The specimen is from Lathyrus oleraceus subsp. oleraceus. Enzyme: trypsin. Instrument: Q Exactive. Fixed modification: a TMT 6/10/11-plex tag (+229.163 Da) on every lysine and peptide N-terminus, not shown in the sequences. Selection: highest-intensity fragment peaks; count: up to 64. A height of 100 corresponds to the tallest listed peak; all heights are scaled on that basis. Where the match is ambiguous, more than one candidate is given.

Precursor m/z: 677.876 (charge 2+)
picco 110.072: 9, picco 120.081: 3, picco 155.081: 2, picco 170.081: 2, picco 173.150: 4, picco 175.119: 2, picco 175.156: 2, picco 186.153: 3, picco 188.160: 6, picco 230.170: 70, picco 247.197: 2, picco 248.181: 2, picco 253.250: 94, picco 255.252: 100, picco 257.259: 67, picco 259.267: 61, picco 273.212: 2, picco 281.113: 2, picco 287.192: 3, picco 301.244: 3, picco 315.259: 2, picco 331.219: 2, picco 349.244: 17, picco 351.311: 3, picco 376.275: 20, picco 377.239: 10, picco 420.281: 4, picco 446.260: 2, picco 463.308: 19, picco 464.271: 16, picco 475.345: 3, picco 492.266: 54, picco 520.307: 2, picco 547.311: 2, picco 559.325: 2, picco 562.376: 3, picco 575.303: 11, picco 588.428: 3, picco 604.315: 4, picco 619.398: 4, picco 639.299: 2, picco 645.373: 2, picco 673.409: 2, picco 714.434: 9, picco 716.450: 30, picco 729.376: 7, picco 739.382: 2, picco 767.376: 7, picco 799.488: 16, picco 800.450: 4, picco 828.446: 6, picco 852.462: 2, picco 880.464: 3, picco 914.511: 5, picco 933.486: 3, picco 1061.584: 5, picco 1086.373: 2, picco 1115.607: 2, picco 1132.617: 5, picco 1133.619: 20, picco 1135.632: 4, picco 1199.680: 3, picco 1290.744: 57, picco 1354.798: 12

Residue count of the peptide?
Peptide length = 8 residues.

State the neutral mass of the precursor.
It is 1353.737 Da, since (m/z − 1.00728) × 2 gives that value.

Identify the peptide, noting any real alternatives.
FDM(+15.99)PGVSK, 99%

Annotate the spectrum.
Imm-F (120.081), cleaved tag (230.170), a1 (349.244), y1 (376.275), b1 (377.239), y2 (463.308), a2 (464.271), b2 (492.266), y3 (562.376), b3-CH4SO (575.303), y4 (619.398), b3 (639.299), y5 (716.450), b5-CH4SO (729.376), y6-CH4SO (799.488), b6-CH4SO (828.446), y7-CH4SO (914.511)

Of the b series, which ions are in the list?
b1, b2 and b3.

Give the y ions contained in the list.
y1, y2, y3, y4 and y5.

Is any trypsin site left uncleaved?
No site was missed.

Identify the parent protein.
Small heat shock protein, chloroplastic (HSP21, P09886, Pisum sativum), residues 146 to 153 (shared; other genes: 2).